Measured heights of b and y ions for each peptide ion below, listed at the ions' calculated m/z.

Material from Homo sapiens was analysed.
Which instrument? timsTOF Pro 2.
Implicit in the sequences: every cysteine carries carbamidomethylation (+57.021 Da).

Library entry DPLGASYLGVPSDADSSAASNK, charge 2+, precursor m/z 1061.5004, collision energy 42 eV
454.230  999 b5; 541.262  579 b6; 664.326  624 y7; 704.325  420 b7; 817.409  102 b8;
874.430  307 b9; 973.499  318 b10; 1149.502  715 y12; 1248.570  647 y13; 1305.592  488 y14

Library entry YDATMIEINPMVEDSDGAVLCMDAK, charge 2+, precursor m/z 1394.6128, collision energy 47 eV
464.217  243 y4; 624.248  128 y5; 695.307  999 b6; 737.332  512 y6; 824.349  128 b7;
937.434  269 b8; 1051.476  397 b9; 1378.638  538 b12; 1410.588  679 y13

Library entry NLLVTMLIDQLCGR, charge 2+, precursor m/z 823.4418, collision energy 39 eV
341.218  924 b3; 392.171  562 y3; 440.287  924 b4; 505.255  599 y4; 541.334  999 b5;
633.314  587 y5; 672.375  587 b6; 748.341  425 y6; 861.425  475 y7; 974.509  450 y8;
1105.549  350 y9; 1206.597  112 y10; 1305.665  562 y11

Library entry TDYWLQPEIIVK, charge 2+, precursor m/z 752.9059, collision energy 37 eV
380.145  999 b3; 472.349  252 y4; 566.225  598 b4; 601.392  458 y5; 679.309  486 b5;
698.445  588 y6; 826.503  523 y7; 939.587  532 y8; 1125.667  271 y9

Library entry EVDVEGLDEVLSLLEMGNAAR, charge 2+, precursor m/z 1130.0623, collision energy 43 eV
317.193  663 y3; 344.145  437 b3; 431.236  243 y4; 488.258  437 y5; 619.298  999 y6;
629.278  420 b6; 742.362  487 b7; 748.341  630 y7; 857.389  344 b8; 861.425  168 y8;
974.509  378 y9; 986.431  311 b9; 1061.541  554 y10; 1085.500  504 b10; 1174.625  76 y11;
1198.584  529 b11